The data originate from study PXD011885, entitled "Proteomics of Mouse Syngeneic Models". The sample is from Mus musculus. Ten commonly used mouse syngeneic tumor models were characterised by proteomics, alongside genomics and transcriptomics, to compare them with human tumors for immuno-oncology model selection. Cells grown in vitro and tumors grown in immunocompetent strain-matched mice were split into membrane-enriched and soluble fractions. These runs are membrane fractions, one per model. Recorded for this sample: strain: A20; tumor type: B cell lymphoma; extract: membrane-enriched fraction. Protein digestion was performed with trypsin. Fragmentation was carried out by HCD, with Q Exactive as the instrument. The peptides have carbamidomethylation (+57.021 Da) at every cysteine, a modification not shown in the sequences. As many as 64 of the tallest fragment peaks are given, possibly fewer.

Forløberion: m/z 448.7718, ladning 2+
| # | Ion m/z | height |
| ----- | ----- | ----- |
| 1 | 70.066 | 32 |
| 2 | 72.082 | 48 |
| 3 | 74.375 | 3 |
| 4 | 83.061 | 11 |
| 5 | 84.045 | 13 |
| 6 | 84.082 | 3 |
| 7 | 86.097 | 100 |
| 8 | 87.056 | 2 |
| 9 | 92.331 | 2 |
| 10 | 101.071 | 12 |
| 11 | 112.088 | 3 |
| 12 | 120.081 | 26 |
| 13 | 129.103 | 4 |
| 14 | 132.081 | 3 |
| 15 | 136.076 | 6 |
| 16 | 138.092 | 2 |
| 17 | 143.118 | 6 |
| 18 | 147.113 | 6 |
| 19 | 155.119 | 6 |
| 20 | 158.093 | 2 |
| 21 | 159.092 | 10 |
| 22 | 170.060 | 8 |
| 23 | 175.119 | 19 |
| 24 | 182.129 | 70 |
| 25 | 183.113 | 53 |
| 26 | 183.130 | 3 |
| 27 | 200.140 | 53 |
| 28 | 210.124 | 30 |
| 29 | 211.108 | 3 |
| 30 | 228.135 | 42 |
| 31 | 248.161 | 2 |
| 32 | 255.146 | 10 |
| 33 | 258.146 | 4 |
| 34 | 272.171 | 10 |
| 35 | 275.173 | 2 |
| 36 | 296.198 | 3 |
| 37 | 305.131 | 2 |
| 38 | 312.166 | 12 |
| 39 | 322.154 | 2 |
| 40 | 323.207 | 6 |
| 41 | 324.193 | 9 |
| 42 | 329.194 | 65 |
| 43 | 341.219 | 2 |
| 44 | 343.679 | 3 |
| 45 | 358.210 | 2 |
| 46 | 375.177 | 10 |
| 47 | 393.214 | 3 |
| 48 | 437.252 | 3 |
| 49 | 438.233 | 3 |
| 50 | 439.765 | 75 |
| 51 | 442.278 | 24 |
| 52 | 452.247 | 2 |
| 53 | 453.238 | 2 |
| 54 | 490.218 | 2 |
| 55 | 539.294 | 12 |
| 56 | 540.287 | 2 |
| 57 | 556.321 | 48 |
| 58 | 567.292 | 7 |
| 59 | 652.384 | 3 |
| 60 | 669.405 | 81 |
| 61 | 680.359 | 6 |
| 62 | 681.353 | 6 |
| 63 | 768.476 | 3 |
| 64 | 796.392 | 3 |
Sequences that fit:
  QVLNIGPR - 99%
Modified residues: none | Elemental formula: C39H69N13O11 | Mass error: +5.7 ppm | Explained intensity: 72% | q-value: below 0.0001 | Observed mass: 895.529 Da | Order taken from the database: none
Ions assigned:
mz,ion
70.07,imm(P)
72.08,imm(V)
84.05,imm(Q-NH3)
86.10,imm(L/I)
87.06,imm(N)
101.07,a1
112.09,imm(R-NH3)
158.09,y1-NH3
175.12,y1
200.14,a2
210.12,b2-H2O
211.11,b2-NH3
228.14,b2
255.15,y2-NH3
272.17,y2
312.17,y3-NH3
323.21,b3-H2O
324.19,b3-NH3
329.19,y3
341.22,b3
437.25,b4-H2O
438.23,b4-NH3
439.77,p-H2O(2+)
442.28,y4
539.29,y5-NH3
556.32,y5
652.38,y6-NH3
669.41,y6
768.48,y7